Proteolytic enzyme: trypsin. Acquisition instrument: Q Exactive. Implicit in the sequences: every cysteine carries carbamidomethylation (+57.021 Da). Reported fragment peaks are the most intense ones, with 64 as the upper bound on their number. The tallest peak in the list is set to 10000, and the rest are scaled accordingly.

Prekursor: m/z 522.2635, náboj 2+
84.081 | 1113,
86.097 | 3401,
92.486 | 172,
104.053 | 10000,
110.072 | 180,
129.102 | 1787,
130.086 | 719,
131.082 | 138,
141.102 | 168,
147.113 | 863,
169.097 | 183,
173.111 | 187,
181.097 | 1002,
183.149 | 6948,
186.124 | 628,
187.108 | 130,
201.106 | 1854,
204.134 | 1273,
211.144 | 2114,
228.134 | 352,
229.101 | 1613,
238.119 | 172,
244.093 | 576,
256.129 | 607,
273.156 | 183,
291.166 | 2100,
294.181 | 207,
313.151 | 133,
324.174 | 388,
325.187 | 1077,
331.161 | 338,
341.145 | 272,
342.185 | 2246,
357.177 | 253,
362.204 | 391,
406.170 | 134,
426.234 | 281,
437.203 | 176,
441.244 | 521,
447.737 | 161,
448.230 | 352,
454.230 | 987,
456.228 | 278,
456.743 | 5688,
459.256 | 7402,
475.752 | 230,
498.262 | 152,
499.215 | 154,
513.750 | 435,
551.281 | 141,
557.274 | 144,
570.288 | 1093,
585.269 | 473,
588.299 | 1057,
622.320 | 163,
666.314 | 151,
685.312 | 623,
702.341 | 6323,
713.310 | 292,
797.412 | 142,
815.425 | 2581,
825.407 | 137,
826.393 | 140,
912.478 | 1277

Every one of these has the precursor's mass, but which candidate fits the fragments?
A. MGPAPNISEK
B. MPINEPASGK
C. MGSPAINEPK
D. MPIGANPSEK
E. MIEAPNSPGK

B, peptide MPINEPASGK.

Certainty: high
Ions assigned:
* 147.113 = y1 +K
* 204.134 = y2 +G
* 291.166 = y3 +S
* 362.204 = y4 +A
* 459.256 = y5 +P
* 588.299 = y6 +E
* 702.341 = y7 +N
* 815.425 = y8 +I
* 912.478 = y9 +P
* 456.743 = y9(2+)
* 229.101 = b2 +MP
* 342.185 = b3 +I
* 456.228 = b4 +N
* 585.269 = b5 +E
* 129.102 = y1-H2O
* 130.086 = y1-NH3
* 186.124 = y2-H2O
* 187.108 = y2-NH3
* 273.156 = y3-H2O
* 441.244 = y5-H2O
* 570.288 = y6-H2O
* 685.312 = y7-NH3
* 797.412 = y8-H2O
* 447.737 = y9-H2O(2+)
* 448.230 = y9-NH3(2+)
* 324.174 = b3-H2O
* 201.106 = a2
* 557.274 = a5
* 513.750 = precursor-NH3(2+)
* 141.102 = PA-CO internal
* 169.097 = PA internal
* 183.149 = PI-CO internal
* 211.144 = PI internal
* 228.134 = IN internal
* 238.119 = PAS-H2O internal
* 244.093 = NE internal
* 256.129 = PAS internal
* 313.151 = PASG internal
* 325.187 = PIN internal
* 341.145 = NEP internal
* 357.177 = INE internal
* 454.230 = PINE internal
* 551.281 = PINEP internal
* 622.320 = PINEPA internal
* 84.081 = Imm-K-NH3
* 86.097 = Imm-L/I
* 104.053 = Imm-M